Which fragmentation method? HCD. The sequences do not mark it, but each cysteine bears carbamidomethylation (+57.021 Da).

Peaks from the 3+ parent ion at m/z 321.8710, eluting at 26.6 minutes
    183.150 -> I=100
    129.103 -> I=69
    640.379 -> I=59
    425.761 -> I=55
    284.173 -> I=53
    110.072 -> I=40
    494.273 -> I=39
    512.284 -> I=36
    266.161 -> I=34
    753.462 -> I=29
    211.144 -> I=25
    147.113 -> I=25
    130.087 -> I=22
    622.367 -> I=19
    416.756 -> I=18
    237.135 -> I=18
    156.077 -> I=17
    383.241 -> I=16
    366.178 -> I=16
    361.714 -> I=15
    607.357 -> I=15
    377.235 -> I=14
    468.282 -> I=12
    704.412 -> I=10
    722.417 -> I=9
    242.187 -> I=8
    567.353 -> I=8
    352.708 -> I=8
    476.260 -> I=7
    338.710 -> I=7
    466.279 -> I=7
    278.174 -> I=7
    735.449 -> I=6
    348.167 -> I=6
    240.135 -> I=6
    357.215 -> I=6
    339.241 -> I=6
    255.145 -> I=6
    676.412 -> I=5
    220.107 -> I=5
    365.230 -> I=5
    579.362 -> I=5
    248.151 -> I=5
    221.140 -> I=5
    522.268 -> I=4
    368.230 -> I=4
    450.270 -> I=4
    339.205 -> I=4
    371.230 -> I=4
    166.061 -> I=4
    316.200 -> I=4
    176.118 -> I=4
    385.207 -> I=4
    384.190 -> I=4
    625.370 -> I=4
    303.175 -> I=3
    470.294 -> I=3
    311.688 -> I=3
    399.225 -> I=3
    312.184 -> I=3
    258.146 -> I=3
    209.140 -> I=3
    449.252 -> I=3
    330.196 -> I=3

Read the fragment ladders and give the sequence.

Charge 3+ and m/z 321.8710 put the neutral mass of the precursor at 962.591 Da.

Stepping through the y ions from the C-terminus, beginning from water plus a proton (19.018):
y1 147.113: +128.095 = K
y2 284.173: +137.060 = H
y3 383.241: +99.068 = V
y4 512.284: +129.043 = E
y5 640.379: +128.095 = K
y6 753.462: +113.083 = L/I
Subtract the last y ion from the whole peptide (MH+): 210.14 = possibly L/I + P (order not shown)

These singly charged ions give only part of the sequence: [210.14 Da]LKEVHK. Leu and Ile weigh the same, so both are written L.

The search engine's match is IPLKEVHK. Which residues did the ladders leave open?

210.14 Da is IP, whose residues add up to 210.137.
The whole peptide comes to 962.591 Da, against 962.591 measured.

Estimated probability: 99%
Matched peaks: 110.07 [imm(H)], 129.10 [y1-H2O+], 130.09 [y1-NH3+], 147.11 [y1+], 183.15 [a2+], 209.14 [int(VH-CO)], 211.14 [b2+], 237.14 [int(VH)], 240.14 [int(KE-H2O)], 242.19 [int(LK)], 258.15 [int(KE)], 266.16 [y2-H2O+], 284.17 [y2+], 311.69 [y5-H2O++], 339.21 [int(KEV-H2O)], 339.24 [int(PLK)], 348.17 [int(EVH-H2O)], 357.22 [int(KEV)], 365.23 [y3-H2O+], 366.18 [int(EVH)], 368.23 [y6-H2O++], 371.23 [int(LKE)], 377.24 [y6++], 383.24 [y3+], 416.76 [y7-H2O++], 425.76 [y7++], 468.28 [int(PLKE)], 494.27 [y4-H2O+], 512.28 [y4+], 567.35 [int(PLKEV)], 622.37 [y5-H2O+], 640.38 [y5+], 704.41 [int(PLKEVH)], 735.45 [y6-H2O+], 753.46 [y6+]